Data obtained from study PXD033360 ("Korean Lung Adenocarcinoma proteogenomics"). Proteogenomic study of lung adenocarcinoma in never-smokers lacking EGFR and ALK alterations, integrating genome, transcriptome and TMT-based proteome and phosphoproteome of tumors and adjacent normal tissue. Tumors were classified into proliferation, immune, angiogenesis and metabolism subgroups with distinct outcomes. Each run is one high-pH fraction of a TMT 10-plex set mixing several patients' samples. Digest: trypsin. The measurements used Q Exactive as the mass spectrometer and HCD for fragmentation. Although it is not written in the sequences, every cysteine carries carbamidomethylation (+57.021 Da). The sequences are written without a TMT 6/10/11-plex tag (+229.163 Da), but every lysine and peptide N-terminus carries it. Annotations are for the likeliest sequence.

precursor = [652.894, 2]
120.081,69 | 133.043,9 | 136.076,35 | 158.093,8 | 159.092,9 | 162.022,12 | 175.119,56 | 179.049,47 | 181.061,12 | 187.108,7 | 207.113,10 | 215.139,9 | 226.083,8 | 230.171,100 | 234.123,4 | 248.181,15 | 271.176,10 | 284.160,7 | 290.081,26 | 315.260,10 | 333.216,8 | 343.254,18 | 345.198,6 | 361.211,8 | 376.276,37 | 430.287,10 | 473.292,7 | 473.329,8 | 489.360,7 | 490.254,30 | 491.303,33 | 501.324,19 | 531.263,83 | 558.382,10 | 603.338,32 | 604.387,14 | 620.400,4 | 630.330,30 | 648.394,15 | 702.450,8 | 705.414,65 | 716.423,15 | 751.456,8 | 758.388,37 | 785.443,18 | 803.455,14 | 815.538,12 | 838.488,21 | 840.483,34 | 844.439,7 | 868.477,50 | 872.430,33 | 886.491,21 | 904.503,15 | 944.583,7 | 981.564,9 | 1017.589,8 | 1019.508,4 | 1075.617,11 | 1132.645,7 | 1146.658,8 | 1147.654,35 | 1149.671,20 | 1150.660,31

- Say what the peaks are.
  158.093,y1-NH3
175.119,y1
230.171,whole tag
271.176,y2-NH3
333.216,a1
361.211,b1
490.254,b2
603.338,b3
702.450,y6
716.423,b4
785.443,b5-H2O
803.455,b5
815.538,y7
886.491,b6-H2O
904.503,b6
944.583,y8
1017.589,b7

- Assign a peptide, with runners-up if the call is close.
  MEILSTLLR
Match confidence: 0.99